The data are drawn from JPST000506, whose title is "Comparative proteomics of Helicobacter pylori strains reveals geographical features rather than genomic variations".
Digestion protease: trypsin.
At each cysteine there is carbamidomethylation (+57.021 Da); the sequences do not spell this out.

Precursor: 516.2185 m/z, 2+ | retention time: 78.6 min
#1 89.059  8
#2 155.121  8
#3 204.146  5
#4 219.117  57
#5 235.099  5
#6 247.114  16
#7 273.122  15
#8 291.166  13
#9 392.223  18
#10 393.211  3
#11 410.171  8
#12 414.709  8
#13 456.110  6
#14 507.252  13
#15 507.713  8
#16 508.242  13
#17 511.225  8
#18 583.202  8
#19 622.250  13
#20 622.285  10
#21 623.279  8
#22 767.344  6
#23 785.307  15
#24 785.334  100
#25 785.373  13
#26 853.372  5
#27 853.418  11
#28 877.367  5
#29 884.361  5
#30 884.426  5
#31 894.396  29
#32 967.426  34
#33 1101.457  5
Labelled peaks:
* 291.166 = y3
* 785.334 = y7
* 247.114 = b2
* 410.171 = b3
* 219.117 = a2
* 507.713 = p-NH3^2
Candidate peptides:
- M[+15.9949]VYDDTSGK | 70%
Precursor neutral mass: 1030.422 Da